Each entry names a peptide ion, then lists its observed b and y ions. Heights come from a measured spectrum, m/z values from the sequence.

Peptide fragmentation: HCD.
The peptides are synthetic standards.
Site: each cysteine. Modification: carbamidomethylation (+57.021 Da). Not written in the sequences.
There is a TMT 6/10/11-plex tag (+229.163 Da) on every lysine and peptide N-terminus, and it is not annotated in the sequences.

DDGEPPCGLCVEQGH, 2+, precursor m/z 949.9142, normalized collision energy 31
156.077 (0.53) y1
213.098 (0.40) y2
341.157 (0.17) y3
345.197 (0.13) b1
460.224 (0.29) b2
470.199 (0.16) y4
517.246 (0.08) b3
569.268 (0.08) y5
646.288 (1.00) b4
729.298 (0.10) y6
743.341 (0.13) b5
899.404 (0.05) y8
1000.424 (0.09) b7
1057.446 (0.12) b8
1059.435 (0.02) y9
1156.487 (0.07) y10
1170.530 (0.20) b9
1253.540 (0.38) y11
1330.561 (0.14) b10
1429.629 (0.11) b11
1439.604 (0.04) y13
1558.672 (0.13) b12
1686.730 (0.06) b13
1743.752 (0.08) b14

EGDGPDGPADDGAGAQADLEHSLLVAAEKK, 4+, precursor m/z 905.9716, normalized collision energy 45
359.213 (0.21) b1
367.270 (0.04) y2++
376.276 (0.23) y1
416.234 (0.09) b2
431.792 (0.02) y3++
467.310 (0.07) y4++
502.829 (0.13) y5++
531.261 (1.00) b3
552.363 (0.13) y6++
588.283 (0.56) b4
608.905 (0.12) y7++
665.447 (0.09) y8++
685.335 (0.06) b5
708.963 (0.16) y9++
733.534 (0.19) y2
777.493 (0.13) y10++
800.362 (0.99) b6
842.014 (0.03) y11++
857.384 (0.88) b7
862.576 (0.11) y3
898.556 (0.02) y12++
933.613 (0.22) y4
954.437 (0.03) b8
956.069 (0.01) y13++
991.588 (0.01) y14++
1004.650 (0.39) y5
1025.474 (0.11) b9
1103.719 (0.25) y6
1140.501 (0.09) b10
1216.803 (0.13) y7
1255.528 (0.08) b11
1312.549 (0.05) b12
1329.887 (0.06) y8
1383.586 (0.03) b13
1416.919 (0.10) y9
1440.608 (0.03) b14
1511.645 (0.01) b15
1553.978 (0.02) y10

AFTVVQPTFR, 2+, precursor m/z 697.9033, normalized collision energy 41
175.119 (0.68) y1
301.207 (0.76) b1
322.187 (0.17) y2
448.276 (0.34) b2
520.288 (0.30) y4
549.323 (0.78) b3
648.392 (1.00) b4
747.460 (0.72) b5
846.483 (0.14) y7
875.519 (0.34) b6
947.531 (0.30) y8
1094.599 (0.30) y9

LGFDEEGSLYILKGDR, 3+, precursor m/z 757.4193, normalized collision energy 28
175.119 (1.00) y1
343.254 (0.29) b1
347.167 (0.11) y3
352.716 (0.07) y4++
400.276 (0.08) b2
409.258 (0.08) y5++
465.800 (0.07) y6++
547.344 (0.15) b3
603.874 (0.08) y8++
647.390 (0.03) y9++
662.371 (0.45) b4
675.901 (0.41) y10++
704.425 (0.07) y4
740.422 (0.25) y11++
791.414 (0.13) b5
804.943 (0.63) y12++
817.509 (0.07) y5
862.457 (0.09) y13++
920.456 (0.13) b6
930.593 (0.06) y6
935.991 (0.04) y14++
962.545 (0.09) b13++
964.502 (0.28) y15++
1048.569 (0.67) b15++
1064.510 (0.06) b8
1093.657 (0.05) y7
1177.594 (0.06) b9

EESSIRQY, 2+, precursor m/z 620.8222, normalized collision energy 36
182.081 (0.11) y1
310.140 (0.07) y2
359.213 (0.15) b1
466.256 (0.74) b6++
488.255 (0.22) b2
530.285 (0.15) b7++
575.287 (0.22) b3
662.319 (1.00) b4
753.389 (0.33) y6
775.404 (0.52) b5
882.432 (0.44) y7